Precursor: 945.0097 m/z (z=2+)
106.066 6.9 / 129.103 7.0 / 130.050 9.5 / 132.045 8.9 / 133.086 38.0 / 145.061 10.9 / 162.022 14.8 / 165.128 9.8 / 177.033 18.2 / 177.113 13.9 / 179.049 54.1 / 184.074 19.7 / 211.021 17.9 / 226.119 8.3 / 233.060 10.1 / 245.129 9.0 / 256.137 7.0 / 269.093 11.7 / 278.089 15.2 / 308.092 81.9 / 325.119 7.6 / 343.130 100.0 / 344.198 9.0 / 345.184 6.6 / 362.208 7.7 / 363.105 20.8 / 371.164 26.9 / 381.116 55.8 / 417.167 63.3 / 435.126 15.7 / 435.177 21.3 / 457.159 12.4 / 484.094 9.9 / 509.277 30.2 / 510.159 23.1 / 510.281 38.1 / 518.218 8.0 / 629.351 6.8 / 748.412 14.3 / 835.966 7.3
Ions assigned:
629.351  y6
748.412  b6
835.966  b15²⁺
Match: RYTQKAPQVSTPTLVEA
Match confidence: toss-up, 60%

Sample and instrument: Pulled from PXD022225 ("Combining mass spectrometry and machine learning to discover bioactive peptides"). Species: Mus musculus. The spectra come from peptides that were not subjected to protease digestion. Precursors were fragmented using HCD.